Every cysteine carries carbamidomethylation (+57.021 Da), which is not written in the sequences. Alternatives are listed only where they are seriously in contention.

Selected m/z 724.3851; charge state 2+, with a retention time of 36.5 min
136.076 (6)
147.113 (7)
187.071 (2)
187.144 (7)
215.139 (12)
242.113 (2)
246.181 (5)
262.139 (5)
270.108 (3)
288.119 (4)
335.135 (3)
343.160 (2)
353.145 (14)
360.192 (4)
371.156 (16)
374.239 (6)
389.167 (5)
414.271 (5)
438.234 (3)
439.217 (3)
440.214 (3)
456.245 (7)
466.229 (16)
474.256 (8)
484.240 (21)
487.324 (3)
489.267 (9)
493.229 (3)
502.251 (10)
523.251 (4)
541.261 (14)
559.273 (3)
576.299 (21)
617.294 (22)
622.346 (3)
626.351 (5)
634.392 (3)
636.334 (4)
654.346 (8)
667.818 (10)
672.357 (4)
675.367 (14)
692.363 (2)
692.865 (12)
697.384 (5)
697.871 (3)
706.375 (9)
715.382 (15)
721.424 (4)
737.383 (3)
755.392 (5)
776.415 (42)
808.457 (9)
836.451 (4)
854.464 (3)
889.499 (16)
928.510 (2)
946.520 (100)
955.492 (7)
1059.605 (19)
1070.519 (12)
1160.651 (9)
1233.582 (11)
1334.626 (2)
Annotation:
y1 147.11
b2 187.07
int TL-CO 187.14
int TL 215.14
y2 262.14
b3-H2O 270.11
b3 288.12
int GGID 343.16
b4-H2O 371.16
b4 389.17
a5 474.26
b5-H2O 484.24
y5 489.27
b5 502.25
b6-H2O 541.26
b6 559.27
y6 576.30
y13-H2O²⁺ 622.35
b7-H2O 654.35
b7 672.36
y7 675.37
p-H2O²⁺ 715.38
b8-H2O 755.39
y8 776.42
b9-H2O 854.46
y9 889.50
y10-H2O 928.51
y10 946.52
y11 1059.61
y12 1160.65
Sequence: EGTTLGLTVSGGIDK [firm, 99%]
Mods: none
Formula: C61H106N16O24
Share of listed intensity explained: 65%
Bond coverage: 11 of 14

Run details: Sample details: run type: standard. Fragmented using HCD. The peptides are synthetic standards.